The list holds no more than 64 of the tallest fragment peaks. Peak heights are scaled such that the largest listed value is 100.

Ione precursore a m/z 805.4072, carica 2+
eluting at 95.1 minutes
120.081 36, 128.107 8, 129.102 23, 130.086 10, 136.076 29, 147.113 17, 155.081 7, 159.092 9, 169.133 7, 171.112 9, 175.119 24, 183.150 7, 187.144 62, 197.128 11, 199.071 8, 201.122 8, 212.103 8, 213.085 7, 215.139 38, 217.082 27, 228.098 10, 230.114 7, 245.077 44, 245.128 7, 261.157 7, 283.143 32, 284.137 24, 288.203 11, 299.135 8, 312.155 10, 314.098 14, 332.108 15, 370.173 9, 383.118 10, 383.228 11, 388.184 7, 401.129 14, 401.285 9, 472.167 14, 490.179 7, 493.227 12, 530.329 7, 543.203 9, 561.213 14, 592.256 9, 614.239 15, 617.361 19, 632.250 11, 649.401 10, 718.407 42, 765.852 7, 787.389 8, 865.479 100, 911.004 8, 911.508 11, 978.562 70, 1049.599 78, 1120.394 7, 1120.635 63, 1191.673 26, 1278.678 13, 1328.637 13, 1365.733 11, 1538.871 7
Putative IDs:
#1 EDSSALLYEKEIGR	possible
#2 EDSASLLYEKEIGR	unlikely
Peaks accounted for, assuming the first: 136.076 immonium Y | 175.119 y1 | 217.082 a2 | 245.077 b2 | 314.098 b3-H2O | 332.108 b3 | 401.129 b4-H2O | 472.167 b5-H2O | 490.179 b5 | 1120.635 y9 | 1191.673 y10 | 1365.733 y12

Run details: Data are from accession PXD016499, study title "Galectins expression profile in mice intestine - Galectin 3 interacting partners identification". The sample is from Mus musculus. Protease for the digest: trypsin. For these spectra the fragmentation method was HCD.